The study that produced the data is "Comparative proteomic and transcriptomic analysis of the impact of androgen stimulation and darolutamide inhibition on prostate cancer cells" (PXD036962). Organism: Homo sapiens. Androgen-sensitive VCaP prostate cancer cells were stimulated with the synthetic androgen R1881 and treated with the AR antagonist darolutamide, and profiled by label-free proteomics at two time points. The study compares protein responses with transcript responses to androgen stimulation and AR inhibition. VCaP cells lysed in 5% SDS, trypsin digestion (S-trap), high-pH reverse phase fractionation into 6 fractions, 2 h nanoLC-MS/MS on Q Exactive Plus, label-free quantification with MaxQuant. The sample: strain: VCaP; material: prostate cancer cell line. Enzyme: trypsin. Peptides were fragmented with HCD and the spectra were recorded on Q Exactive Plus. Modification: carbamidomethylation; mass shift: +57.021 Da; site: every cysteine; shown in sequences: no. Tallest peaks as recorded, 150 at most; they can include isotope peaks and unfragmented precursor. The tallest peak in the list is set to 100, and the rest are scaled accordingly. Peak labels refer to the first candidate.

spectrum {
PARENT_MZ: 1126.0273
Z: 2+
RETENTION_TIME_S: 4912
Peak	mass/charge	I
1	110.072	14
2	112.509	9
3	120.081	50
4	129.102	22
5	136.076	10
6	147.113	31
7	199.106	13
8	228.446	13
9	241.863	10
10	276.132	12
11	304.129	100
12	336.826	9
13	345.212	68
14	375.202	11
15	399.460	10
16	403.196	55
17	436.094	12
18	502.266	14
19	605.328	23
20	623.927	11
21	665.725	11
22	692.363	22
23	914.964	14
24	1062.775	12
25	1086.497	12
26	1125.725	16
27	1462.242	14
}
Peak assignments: 147.113 [y1 +K] | 345.212 [y3 +PT] | 605.328 [y5 +PY] | 692.363 [y6 +S] | 304.129 [b2 +[+27.9949]-QF] | 403.196 [b3 +V] | 502.266 [b4 +V] | 1086.497 [b9] | 129.102 [y1-H2O] | 276.132 [a2] | 375.202 [a3] | 199.106 [int. PT] | 110.072 [imm(H)] | 120.081 [imm(F)] | 136.076 [imm(Y)]
Putative peptide: [+27.9949]-QFVVFEGNHYFYSPYPTK [tentative]
Neutral mass: 2250.040 Da